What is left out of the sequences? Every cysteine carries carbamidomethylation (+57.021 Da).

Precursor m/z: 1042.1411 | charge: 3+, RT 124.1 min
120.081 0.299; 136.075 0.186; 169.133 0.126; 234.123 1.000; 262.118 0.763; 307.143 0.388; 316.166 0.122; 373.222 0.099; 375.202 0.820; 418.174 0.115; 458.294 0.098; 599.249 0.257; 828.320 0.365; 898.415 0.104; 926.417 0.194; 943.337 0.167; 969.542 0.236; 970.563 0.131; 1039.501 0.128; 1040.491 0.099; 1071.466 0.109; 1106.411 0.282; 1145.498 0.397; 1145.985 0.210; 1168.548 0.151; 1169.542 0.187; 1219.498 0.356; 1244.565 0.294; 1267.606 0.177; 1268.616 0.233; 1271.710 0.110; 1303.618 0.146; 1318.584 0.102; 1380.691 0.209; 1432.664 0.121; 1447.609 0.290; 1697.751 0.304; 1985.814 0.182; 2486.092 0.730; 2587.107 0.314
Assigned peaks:
| m/z | ion |
|---|---|
| 307.143 | y2 +CK |
| 599.249 | y4 +YE |
| 828.320 | y6 +ND |
| 943.337 | y7 +D |
| 1106.411 | y8 +Y |
| 1219.498 | y9 +L |
| 1447.609 | y11 +EV |
| 1697.751 | y13 +HL |
| 1145.498 | y18 2+ |
| 2486.092 | y20 +PV |
| 262.118 | b2 +NF |
| 375.202 | b3 +I |
| 418.174 | y3-H2O |
| 234.123 | a2 |
| 120.081 | immonium F |
| 136.075 | immonium Y |
ID: NFIYTPVGFVCEHLEVLYDNDYECK 0.99
Mods: only the fixed ones
Mass error: +0.7 ppm
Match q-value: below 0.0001
Source protein: Coproporphyrin III ferrochelatase (cpfC, P64124)
Position in protein: 249-273
Precursor neutral mass: 3123.401 Da

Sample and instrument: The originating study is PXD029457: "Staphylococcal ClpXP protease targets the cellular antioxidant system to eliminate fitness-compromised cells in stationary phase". Organism of origin: Staphylococcus aureus. The digesting enzyme was trypsin. Instrument for these spectra: Orbitrap Fusion Lumos.